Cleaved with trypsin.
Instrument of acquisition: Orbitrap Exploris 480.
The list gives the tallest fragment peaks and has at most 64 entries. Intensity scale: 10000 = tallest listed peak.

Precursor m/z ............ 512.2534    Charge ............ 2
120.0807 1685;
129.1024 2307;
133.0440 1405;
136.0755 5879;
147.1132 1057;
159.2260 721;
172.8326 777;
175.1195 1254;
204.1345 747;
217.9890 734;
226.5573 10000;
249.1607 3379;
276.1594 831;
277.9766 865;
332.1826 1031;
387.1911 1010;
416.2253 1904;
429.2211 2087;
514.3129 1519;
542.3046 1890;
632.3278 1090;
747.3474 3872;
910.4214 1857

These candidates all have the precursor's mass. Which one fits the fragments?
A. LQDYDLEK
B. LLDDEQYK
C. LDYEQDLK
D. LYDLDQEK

Selected: D, LYDLDQEK. Matches among the b and y ions: 3 for A, 2 for B, 3 for C and 5 for D.

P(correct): 0.99
Assigned peaks: 136.0755 is imm(Y), 747.3474 is y6, 249.1607 is a2, 129.1024 is y1-H2O, 910.4214 is y7, 632.3278 is y5, 147.1132 is y1, 387.1911 is y3-NH3, 276.1594 is y2